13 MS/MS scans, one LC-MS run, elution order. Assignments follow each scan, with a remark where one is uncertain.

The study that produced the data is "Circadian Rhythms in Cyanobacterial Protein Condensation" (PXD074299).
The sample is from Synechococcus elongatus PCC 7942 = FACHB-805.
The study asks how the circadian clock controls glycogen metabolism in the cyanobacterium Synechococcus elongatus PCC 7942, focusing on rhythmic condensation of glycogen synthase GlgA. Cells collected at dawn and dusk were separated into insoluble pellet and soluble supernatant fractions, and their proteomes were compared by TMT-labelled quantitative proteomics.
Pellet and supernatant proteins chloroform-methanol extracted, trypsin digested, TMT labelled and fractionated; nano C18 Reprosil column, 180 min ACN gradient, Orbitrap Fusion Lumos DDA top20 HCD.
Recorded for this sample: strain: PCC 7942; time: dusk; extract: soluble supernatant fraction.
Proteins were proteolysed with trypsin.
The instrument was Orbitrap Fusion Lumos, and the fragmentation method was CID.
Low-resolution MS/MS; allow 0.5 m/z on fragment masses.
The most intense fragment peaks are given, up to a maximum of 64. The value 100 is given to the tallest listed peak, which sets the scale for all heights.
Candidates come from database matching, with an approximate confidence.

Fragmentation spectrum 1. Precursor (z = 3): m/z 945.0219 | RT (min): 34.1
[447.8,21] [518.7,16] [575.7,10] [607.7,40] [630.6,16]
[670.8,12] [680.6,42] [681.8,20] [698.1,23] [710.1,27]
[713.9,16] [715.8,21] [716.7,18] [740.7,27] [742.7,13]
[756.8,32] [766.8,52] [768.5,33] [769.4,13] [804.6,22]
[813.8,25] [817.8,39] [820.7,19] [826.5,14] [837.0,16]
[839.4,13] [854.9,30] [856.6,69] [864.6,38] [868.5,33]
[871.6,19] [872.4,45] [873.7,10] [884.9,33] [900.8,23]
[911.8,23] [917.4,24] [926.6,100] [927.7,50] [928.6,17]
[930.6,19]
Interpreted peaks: no assignments
Top hit: unassigned

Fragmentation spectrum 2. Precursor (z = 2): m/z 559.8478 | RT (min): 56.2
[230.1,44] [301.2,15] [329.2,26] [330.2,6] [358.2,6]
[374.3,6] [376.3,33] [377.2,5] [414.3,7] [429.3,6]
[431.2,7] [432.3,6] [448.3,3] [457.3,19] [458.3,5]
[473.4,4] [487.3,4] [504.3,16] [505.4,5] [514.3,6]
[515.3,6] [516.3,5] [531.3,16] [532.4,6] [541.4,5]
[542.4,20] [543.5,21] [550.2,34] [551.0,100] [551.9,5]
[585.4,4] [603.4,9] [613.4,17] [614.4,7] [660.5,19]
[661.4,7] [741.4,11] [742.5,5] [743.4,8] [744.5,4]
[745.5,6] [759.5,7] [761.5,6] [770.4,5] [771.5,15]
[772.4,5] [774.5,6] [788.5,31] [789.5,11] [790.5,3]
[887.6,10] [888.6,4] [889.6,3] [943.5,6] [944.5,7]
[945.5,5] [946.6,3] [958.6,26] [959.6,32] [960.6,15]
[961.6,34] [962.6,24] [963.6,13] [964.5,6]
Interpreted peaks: no assignments
Top hit: no confident match

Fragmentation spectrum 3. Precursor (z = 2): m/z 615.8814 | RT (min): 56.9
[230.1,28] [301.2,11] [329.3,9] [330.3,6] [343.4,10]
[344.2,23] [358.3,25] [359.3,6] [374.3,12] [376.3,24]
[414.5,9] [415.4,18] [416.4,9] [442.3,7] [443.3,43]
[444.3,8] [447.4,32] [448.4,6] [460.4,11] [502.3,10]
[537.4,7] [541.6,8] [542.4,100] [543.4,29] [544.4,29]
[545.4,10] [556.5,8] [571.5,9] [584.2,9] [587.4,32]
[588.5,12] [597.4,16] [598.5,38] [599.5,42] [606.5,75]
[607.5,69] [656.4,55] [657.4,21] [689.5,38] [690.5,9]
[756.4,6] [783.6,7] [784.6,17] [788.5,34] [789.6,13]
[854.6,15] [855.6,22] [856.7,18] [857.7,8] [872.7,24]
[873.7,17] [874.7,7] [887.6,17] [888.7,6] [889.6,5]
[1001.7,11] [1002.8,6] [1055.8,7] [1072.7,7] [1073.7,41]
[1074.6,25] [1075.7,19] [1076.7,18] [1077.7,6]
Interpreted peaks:
* 376.3 = y1 +K[TMT6plex]
* 447.4 = y2 +A
* 689.5 = y4 +NQ
* 358.3 = b1 +[TMT6plex]-Q
* 542.4 = b3 +AL
* 656.4 = b4 +N
* 784.6 = b5 +Q
* 756.4 = a5
* 606.5 = precursor-18^2
* 448.4 = y2+i
* 543.4 = b3+i
* 657.4 = b4+i
* 690.5 = y4+i
Top hit: [TMT6plex]-QALNQAK[TMT6plex]
Confidence in the match: tentative, 55%
Also possible: anything else (tentative, 45%)

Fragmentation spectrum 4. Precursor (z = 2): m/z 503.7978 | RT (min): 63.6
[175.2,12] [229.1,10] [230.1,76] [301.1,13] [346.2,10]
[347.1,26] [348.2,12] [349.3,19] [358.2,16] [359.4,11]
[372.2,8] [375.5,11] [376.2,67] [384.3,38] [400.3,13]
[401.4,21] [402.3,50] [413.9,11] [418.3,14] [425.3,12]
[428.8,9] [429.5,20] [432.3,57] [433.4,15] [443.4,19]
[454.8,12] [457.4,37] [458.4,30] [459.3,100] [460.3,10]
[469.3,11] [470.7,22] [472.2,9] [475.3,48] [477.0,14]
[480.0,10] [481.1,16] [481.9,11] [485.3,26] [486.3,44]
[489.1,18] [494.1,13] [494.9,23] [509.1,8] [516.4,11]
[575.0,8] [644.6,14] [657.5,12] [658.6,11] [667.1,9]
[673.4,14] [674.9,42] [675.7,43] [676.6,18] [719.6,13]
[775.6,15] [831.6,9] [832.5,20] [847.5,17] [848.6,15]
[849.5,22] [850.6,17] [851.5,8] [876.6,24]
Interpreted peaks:
* 175.2 = y1 +R
* 432.3 = y4 +GSL
* 719.6 = b5
* 832.5 = b6 +L
* 358.2 = y3-17
* 494.9 = precursor-18^2
* 433.4 = y4+i
Top hit: [TMT6plex]-TFPGSLR
Confidence in the match: tentative, 55%
Also possible: anything else (tentative, 45%)

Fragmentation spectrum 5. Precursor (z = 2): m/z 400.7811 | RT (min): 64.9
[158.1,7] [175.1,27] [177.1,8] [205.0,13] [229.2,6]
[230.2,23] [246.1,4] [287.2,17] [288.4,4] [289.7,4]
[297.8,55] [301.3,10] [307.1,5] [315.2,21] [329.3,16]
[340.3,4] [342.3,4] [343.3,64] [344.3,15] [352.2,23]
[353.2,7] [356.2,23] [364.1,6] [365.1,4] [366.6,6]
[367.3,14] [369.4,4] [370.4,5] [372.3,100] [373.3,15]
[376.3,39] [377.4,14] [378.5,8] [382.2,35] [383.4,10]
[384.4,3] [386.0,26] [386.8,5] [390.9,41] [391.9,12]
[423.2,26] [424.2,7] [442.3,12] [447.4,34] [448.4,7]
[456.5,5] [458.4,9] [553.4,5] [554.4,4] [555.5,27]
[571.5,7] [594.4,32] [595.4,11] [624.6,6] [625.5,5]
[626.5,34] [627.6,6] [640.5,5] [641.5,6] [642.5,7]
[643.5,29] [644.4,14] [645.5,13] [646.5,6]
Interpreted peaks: no assignments
Top hit: no peptide assigned

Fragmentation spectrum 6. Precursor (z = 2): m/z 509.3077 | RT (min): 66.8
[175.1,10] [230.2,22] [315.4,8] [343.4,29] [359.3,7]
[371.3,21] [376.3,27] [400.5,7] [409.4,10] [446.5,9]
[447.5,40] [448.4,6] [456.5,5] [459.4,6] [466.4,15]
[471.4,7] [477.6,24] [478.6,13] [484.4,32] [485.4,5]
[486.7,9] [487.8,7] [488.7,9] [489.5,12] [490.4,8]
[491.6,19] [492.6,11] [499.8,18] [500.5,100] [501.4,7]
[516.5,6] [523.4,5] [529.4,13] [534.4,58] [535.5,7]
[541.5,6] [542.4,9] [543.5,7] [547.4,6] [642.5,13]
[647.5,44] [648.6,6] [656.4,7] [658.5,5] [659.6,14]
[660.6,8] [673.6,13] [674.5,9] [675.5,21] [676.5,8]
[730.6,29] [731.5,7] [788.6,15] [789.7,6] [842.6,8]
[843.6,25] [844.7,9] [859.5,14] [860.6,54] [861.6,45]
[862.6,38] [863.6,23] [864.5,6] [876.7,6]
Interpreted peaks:
* 175.1 = y1 +R
* 547.4 = y5
* 675.5 = y6 +Q
* 343.4 = b1 +[TMT6plex]-L
* 471.4 = b2 +Q
* 542.4 = b3 +A
* 673.6 = b4 +M
* 730.6 = b5 +G
* 843.6 = b6 +I
* 459.4 = y4-17
* 529.4 = y5-18
* 658.5 = y6-17
* 656.4 = b4-17
* 315.4 = a1
* 500.5 = precursor-18^2
* 676.5 = y6+i
* 731.5 = b5+i
* 844.7 = b6+i
Top hit: [TMT6plex]-LQAMGIR
Confidence in the match: leaning, 80%
Also possible: anything else (doubtful, 20%)

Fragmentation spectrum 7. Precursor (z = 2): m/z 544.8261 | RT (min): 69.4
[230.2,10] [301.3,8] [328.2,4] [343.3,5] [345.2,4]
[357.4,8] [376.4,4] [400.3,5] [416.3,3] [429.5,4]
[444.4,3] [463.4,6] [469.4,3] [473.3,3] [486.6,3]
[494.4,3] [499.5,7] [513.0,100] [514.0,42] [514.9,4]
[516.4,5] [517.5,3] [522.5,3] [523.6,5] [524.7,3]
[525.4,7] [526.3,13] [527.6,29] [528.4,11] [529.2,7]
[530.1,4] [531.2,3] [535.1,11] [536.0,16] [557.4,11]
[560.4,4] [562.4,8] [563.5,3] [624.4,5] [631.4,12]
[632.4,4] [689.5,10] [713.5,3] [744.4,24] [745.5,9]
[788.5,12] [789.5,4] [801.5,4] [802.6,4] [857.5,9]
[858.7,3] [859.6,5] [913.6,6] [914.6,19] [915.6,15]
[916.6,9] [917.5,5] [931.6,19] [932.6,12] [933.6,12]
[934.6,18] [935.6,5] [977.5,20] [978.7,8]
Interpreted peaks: no assignments
Top hit: not identified

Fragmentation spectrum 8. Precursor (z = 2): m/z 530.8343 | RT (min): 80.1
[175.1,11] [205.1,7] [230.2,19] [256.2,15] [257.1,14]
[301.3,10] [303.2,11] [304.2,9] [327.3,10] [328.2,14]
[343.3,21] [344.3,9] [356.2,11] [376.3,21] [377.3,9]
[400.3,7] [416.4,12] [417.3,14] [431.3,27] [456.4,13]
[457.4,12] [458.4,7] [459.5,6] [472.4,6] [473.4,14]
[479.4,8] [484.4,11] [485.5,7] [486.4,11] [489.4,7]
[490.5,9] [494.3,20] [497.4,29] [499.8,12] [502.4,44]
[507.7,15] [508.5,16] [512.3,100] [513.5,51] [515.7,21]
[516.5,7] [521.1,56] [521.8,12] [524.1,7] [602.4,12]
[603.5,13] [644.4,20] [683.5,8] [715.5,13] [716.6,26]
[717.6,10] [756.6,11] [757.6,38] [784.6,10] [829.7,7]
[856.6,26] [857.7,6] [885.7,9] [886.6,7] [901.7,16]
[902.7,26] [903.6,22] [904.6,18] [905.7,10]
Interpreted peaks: no assignments
Top hit: no reliable match

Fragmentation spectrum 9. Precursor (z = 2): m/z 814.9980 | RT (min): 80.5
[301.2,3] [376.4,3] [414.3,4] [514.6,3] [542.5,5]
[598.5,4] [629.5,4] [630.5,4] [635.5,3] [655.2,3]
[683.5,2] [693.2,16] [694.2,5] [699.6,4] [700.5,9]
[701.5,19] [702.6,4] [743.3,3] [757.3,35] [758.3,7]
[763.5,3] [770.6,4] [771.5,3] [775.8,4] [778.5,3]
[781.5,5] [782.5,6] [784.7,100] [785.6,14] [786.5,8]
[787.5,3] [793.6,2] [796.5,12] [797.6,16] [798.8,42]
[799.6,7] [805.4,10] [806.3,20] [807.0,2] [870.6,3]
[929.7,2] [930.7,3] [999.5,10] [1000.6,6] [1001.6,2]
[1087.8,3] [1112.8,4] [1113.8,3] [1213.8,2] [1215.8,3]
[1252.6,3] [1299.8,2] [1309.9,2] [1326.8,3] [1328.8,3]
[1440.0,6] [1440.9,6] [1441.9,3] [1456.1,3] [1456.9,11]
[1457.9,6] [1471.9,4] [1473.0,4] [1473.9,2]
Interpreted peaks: no assignments
Top hit: no reliable match

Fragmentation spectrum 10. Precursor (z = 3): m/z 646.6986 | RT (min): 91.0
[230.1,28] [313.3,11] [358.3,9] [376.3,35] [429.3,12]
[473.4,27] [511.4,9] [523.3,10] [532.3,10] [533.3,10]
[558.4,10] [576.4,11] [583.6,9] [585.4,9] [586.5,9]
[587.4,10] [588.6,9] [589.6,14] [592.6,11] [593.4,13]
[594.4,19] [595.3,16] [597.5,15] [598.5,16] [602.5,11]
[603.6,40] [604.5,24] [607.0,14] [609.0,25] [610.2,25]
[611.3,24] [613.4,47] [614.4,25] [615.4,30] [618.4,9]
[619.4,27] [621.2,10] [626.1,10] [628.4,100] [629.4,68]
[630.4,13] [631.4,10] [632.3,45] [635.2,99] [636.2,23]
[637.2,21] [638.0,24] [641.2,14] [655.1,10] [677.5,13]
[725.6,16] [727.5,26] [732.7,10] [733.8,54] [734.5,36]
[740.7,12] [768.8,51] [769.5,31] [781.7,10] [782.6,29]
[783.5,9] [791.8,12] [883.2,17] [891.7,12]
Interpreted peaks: no assignments
Top hit: no reliable match

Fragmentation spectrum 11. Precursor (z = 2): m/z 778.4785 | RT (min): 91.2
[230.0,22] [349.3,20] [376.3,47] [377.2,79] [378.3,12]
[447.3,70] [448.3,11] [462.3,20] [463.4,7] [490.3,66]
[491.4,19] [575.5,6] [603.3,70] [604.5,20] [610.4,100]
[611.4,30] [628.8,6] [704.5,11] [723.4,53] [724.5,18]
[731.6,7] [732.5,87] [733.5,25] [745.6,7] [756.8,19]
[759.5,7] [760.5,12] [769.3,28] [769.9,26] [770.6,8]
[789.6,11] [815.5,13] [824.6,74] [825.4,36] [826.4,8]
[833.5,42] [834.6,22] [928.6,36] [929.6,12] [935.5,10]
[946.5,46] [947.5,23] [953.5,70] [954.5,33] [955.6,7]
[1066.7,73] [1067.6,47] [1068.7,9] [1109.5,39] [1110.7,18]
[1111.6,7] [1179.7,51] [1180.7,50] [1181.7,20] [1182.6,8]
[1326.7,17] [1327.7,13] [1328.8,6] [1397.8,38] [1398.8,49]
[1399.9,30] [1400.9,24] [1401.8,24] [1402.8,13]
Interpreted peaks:
* 376.3 = y1 +K[TMT6plex]
* 447.3 = y2 +A
* 610.4 = y3 +Y
* 723.4 = y4 +L
* 824.6 = y5 +T
* 953.5 = y6 +E
* 1066.7 = y7 +L
* 1179.7 = y8 +I
* 377.2 = b1 +[TMT6plex]-F
* 490.3 = b2 +I
* 603.3 = b3 +L
* 732.5 = b4 +E
* 833.5 = b5 +T
* 946.5 = b6 +L
* 1109.5 = b7 +Y
* 935.5 = y6-18
* 815.5 = b5-18
* 928.6 = b6-18
* 349.3 = a1
* 462.3 = a2
* 575.5 = a3
* 769.3 = precursor-18^2
* 378.3 = b1+i
* 448.3 = y2+i
* 491.4 = b2+i
* 604.5 = b3+i
* 611.4 = y3+i
* 724.5 = y4+i
* 733.5 = b4+i
* 825.4 = y5+i
* 834.6 = b5+i
* 929.6 = b6-18+i
* 947.5 = b6+i
* 954.5 = y6+i
* 1067.6 = y7+i
* 1110.7 = b7+i
Top hit: [TMT6plex]-FILETLYAK[TMT6plex]
Confidence in the match: confident, 99%
Also possible: none close

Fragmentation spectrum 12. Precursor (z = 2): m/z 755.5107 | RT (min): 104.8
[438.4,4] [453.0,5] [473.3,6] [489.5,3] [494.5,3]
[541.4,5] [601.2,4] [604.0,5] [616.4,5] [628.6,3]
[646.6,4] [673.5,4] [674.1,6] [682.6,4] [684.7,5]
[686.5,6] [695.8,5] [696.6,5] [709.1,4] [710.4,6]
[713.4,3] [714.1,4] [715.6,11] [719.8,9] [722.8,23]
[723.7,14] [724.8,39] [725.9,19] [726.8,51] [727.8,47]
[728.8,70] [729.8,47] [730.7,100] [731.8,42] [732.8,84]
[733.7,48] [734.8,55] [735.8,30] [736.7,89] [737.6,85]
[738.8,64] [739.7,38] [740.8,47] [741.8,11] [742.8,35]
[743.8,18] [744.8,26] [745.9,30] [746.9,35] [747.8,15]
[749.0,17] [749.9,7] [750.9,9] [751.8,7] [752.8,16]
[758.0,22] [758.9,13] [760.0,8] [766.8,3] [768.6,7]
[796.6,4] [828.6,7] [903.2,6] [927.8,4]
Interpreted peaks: no assignments
Top hit: no peptide assigned

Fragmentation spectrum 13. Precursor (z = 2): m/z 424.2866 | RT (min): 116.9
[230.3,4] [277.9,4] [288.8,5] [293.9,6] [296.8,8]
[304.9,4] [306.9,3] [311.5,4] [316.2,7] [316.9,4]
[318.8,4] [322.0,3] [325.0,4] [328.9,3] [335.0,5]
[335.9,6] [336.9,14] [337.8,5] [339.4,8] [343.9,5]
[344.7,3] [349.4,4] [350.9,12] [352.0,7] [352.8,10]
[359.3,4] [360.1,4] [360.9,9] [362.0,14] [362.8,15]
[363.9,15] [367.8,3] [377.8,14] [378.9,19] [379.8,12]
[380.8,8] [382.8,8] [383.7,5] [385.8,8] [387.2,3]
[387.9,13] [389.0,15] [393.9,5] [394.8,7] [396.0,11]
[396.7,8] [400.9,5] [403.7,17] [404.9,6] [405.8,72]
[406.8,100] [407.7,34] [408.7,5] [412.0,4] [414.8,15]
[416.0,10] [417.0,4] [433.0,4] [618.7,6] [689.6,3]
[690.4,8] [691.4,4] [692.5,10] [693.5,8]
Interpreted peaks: no assignments
Top hit: no reliable match